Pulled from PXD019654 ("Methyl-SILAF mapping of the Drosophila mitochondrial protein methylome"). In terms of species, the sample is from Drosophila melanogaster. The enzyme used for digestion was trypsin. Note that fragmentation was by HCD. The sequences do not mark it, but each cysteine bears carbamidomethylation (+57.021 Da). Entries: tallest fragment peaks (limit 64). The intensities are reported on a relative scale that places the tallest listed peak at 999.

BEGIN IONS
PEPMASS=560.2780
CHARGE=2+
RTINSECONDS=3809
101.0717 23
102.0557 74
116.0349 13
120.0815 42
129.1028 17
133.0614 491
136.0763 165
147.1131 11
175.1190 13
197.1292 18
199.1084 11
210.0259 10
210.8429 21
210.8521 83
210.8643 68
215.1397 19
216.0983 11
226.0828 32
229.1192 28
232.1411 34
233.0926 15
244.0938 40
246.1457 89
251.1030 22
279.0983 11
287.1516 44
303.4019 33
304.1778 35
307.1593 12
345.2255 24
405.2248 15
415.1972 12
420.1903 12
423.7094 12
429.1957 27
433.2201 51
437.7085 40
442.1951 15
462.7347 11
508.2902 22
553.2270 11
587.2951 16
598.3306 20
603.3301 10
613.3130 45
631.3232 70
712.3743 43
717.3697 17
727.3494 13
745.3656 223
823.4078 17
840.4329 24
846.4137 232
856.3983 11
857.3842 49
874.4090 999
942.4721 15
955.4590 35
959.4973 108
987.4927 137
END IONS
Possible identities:
1. FREPTNEIN 0.99
Formula: C48H74N14O17 | Mass error: +5.2 ppm | Cleavages seen: 6 of 8 | Source protein: Cytochrome c oxidase subunit 4 (COX4, Q9VIQ8) | Protein positions: 65-73 | Measured neutral mass: 1118.541 Da
Labelled peaks: y1 at 133.0614, y2 at 246.1457, b2 at 304.1778, b3 at 433.2201, b5 at 631.3232, b6 at 745.3656, b7 at 874.4090, b7^2 at 437.7085, b8 at 987.4927, y1-NH3 at 116.0349, y2-NH3 at 229.1192, y8-NH3 at 955.4590, b2-NH3 at 287.1516, b5-H2O at 613.3130, b5-H2O^2 at 307.1593, b6-H2O at 727.3494, b7-H2O at 856.3983, b7-NH3 at 857.3842, b7-NH3^2 at 429.1957, a3 at 405.2248, a5 at 603.3301, a6 at 717.3697, a7 at 846.4137, a8 at 959.4973, internal PT at 199.1084, internal TN at 216.0983, internal NE-H2O at 226.0828, internal NE at 244.0938, internal EPTN at 442.1951, E immonium at 102.0557, F immonium at 120.0815